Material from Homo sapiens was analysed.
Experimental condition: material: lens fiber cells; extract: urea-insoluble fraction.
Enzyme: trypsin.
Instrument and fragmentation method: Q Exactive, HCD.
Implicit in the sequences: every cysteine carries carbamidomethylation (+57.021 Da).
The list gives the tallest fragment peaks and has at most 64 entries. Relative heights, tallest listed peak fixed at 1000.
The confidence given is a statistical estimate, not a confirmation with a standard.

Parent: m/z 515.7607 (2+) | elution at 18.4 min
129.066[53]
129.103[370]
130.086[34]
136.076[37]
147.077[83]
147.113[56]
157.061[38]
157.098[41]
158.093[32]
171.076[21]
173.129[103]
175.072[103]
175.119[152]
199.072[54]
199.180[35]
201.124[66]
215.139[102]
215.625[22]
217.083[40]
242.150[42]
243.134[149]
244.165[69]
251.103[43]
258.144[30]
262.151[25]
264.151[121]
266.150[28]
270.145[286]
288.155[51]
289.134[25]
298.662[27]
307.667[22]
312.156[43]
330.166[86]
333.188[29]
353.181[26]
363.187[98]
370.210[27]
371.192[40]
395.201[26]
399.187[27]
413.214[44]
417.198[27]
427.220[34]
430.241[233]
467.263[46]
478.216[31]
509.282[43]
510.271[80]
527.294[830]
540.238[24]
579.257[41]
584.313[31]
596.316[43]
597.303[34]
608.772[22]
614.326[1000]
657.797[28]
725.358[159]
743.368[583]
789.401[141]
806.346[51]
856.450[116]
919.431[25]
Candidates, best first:
* SSLESPPASR	99%
Formula: C42H71N13O17; Calculated monoisotopic mass: 1029.5091 Da; Matched intensity: 77%; Backbone bonds with an ion: 8 of 9; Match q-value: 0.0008; Protein match: Phakinin (BFSP2, Q13515); Organism: Homo sapiens; Precursor neutral mass: 1029.507 Da; Termini: one end was not made by the enzyme; Residues whose order the peaks leave open: none
Peak assignments: 147.077: a2, 157.061: b2-18, 158.093: y1-17, 173.129: internal-SL-28, 175.072: b2, 175.119: y1, 199.072: internal-ES-18, 201.124: internal-SL, 215.139: internal-LE-28, 217.083: internal-ES, 243.134: internal-LE, 262.151: y2, 264.151: y5^2, 266.150: internal-PPA, 270.145: b3-18, 288.155: b3, 298.662: y6-18^2, 307.667: y6^2, 312.156: internal-SLE-18, 330.166: internal-SLE, 333.188: y3, 353.181: internal-SPPA, 399.187: b4-18, 413.214: y4-17, 417.198: b4, 427.220: internal-LESP, 430.241: y4, 509.282: y5-18, 510.271: y5-17, 527.294: y5, 596.316: y6-18, 597.303: y6-17, 614.326: y6, 725.358: y7-18, 743.368: y7, 856.450: y8